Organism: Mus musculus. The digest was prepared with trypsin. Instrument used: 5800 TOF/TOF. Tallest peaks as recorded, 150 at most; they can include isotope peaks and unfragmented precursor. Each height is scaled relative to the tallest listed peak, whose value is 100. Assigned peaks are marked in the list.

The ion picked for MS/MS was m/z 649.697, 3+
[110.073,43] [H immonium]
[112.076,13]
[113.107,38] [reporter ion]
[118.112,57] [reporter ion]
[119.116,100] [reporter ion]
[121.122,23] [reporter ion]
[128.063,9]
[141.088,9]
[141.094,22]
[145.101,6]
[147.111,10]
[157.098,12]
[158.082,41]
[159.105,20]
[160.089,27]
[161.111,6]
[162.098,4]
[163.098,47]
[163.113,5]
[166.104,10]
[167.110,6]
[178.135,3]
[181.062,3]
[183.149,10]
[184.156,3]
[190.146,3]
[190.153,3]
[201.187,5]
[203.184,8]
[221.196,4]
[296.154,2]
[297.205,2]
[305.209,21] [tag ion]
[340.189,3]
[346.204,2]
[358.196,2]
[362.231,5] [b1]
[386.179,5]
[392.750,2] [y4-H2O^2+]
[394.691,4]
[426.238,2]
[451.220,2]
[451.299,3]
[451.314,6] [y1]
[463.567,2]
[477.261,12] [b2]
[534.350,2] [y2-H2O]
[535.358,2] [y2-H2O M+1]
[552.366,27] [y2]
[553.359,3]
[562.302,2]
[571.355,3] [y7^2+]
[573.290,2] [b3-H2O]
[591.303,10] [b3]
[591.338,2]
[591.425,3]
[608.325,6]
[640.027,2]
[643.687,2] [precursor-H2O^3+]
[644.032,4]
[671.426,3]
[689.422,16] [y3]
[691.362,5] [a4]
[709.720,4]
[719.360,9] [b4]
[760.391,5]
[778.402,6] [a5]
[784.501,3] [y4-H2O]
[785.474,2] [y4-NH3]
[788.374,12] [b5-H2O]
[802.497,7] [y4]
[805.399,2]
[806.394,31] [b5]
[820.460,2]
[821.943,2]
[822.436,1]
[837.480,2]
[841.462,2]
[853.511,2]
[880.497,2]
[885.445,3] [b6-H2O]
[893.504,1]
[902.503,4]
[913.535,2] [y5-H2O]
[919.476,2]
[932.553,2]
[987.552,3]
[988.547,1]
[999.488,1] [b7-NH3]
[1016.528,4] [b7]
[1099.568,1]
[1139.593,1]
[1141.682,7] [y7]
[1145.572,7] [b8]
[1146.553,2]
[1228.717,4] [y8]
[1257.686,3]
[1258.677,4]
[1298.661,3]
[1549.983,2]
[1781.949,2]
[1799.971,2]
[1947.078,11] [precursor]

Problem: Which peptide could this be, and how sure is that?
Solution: [+304.2054]-GDNQSPIELHTK[+304.2054]
Estimated confidence: very strong, 99%

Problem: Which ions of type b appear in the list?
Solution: b1, b2, b3, b4, b5, b7 and b8.